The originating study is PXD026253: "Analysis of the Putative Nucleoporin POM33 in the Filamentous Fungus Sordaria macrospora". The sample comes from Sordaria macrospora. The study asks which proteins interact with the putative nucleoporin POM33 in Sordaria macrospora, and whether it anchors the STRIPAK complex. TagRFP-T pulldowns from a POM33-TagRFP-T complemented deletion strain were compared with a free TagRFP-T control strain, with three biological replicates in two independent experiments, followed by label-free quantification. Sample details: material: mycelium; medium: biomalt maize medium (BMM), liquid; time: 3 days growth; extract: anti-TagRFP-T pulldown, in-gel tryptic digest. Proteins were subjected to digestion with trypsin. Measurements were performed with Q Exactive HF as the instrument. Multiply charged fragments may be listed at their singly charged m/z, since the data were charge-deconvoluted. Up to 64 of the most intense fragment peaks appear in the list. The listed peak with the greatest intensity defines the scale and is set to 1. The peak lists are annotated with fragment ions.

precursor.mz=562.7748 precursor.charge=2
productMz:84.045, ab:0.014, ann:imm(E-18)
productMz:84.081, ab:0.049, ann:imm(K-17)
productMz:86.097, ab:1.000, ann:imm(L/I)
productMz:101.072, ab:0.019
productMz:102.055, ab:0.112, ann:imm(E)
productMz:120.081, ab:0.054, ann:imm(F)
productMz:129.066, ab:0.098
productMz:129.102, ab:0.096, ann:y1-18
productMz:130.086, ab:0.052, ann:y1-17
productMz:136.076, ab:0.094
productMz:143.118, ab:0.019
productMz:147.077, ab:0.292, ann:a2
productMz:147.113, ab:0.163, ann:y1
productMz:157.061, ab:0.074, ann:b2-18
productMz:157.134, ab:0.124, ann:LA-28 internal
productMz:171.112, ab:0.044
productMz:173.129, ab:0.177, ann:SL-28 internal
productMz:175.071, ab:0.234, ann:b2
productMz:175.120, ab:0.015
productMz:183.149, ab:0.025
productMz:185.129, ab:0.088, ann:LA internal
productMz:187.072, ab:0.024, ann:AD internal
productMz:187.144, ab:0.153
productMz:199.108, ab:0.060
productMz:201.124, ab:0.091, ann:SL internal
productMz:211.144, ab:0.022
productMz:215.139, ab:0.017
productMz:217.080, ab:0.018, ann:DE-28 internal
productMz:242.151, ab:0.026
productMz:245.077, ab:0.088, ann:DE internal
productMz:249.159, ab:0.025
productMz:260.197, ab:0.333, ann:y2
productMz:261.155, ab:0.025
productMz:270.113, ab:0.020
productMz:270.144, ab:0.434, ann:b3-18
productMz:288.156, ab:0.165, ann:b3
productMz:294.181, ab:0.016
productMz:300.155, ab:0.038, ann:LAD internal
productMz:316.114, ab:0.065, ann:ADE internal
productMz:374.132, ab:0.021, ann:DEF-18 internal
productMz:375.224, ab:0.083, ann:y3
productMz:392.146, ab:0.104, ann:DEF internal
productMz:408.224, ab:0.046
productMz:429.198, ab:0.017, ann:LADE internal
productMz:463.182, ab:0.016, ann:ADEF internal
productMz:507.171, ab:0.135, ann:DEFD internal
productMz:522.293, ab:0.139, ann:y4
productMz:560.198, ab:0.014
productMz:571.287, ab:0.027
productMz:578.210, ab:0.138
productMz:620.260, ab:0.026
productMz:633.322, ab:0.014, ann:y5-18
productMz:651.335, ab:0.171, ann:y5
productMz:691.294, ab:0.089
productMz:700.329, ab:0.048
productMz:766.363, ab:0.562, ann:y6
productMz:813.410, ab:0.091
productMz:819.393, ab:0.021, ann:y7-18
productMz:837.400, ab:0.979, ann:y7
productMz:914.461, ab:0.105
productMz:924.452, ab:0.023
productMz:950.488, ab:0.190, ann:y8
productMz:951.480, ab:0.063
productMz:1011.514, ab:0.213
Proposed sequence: SSLADEFDIK (prob. 0.99)
Modified residues: none
Formula: C49H77N11O19
Matched intensity: 80%
Protein match: Major facilitator superfamily (MFS) profile domain-containing protein (SMACR_12747, A0A8S8ZWR1)
Residues: 265-274
Protein's organism: Sordaria macrospora
Residues whose order the peaks leave open: none